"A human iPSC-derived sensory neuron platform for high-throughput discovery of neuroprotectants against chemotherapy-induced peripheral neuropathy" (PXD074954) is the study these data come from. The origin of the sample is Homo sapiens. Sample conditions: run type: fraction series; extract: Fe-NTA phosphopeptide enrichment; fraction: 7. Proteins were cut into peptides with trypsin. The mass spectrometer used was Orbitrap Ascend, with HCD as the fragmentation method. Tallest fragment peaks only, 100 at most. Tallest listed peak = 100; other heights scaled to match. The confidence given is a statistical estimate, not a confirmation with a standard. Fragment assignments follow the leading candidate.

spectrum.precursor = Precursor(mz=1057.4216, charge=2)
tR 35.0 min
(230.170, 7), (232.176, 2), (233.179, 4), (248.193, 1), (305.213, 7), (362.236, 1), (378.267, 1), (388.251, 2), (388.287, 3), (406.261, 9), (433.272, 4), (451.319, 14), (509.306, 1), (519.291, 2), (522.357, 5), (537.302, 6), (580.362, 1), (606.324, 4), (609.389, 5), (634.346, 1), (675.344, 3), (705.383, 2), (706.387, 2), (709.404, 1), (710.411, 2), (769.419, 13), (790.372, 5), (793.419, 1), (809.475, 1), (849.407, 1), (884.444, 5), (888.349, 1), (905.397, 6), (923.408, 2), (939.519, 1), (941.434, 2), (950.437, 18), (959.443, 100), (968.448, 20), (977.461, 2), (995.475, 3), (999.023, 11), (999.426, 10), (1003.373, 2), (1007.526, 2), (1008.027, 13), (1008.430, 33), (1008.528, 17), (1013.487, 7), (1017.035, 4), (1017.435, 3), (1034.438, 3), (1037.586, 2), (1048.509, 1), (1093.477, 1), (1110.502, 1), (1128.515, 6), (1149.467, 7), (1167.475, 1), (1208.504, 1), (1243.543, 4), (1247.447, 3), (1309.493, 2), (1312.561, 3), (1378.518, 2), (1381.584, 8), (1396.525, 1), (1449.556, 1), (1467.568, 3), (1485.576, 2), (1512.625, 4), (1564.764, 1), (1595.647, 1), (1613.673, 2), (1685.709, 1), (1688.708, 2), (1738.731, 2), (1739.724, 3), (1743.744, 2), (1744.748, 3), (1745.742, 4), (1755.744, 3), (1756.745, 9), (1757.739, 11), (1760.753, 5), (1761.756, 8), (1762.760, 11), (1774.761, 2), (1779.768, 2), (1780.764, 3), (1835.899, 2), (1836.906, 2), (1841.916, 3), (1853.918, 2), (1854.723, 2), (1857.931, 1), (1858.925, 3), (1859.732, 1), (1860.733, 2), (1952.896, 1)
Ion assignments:
  305.213 whole tag
  378.267 a1
  406.261 b1
  451.319 y1
  509.306 a2
  519.291 b2-18
  522.357 y2
  537.302 b2
  606.324 b3-98
  609.389 y3
  769.419 y4
  884.444 y5
  888.349 b5-98
  995.475 y6-18
  1003.373 b6-98
  1008.430 precursor-98^2
  1013.487 y6
  1110.502 y7-18
  1128.515 y7
  1243.543 y8
  1247.447 b8-98
  1312.561 y9-98
Rank 1: [TMTpro]-TMS[Phospho]S[Phospho]DDEDC[Carbamidomethyl]SAK[TMTpro] [near certain]
Chemical formula: C65[13C]14H132N16[15N]4O38P2S2
Calculated monoisotopic mass: 2112.8279 Da
Matched intensity: 26%
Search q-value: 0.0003
Protein match: Integrator complex subunit 10 (INTS10, Q9NVR2)
Location: 379-390
Organism: Homo sapiens
Observed mass: 2112.829 Da
Stretches of unproven order: none